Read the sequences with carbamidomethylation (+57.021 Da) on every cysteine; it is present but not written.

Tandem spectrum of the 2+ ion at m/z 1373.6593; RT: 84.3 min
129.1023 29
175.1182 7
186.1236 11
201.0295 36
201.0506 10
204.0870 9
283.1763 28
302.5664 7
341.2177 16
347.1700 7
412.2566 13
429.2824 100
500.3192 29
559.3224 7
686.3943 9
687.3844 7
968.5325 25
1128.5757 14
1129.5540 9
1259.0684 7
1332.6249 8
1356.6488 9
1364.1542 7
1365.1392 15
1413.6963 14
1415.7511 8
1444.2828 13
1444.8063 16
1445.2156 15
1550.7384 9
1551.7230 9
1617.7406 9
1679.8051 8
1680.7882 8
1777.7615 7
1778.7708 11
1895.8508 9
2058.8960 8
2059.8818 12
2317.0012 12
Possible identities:
* LVQAFQYTDEHGEVCPANWAPGKK as its M+1 isotope (99%)
PTMs: only the fixed ones
Theoretical neutral mass: 2744.3017 Da
Cleavages seen: 14 of 23
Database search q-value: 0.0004
Source protein: thioredoxin-dependent peroxiredoxin (GEV33_009114, A0A8J6LHL4)
Position in protein: 156-179
Measured neutral mass: 2745.304 Da (M+1 peak)
Residues the ladder does not order: L1-Q3, T8-D9, E13-V14, P16-N18, P21-K24
Assignments:
y(4): 429.28
y(1)-H2O: 129.10
y(5): 500.32
internal PGK: 283.18
y(9): 968.53
b(3): 341.22
y(13): 1413.70
y(10): 1128.58
b(4): 412.26
b(18): 2059.88
b(20): 2317.00
internal GK: 186.12
b(15) isotope: 1778.77
y(14): 1550.74
b(14): 1617.74
y(12): 1356.65
y(6): 686.39
y(17): 1895.85
y(15): 1679.81
b(11): 1332.62
y(18): 2058.90
b(6): 687.38
p-H2O²⁺: 1364.15
internal QAF: 347.17
b(5): 559.32
b(15): 1777.76

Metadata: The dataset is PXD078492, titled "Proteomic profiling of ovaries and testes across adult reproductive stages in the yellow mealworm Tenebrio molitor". The origin of the sample is Tenebrio molitor. The enzyme used for digestion was trypsin. Measured on Q Exactive HF (HCD).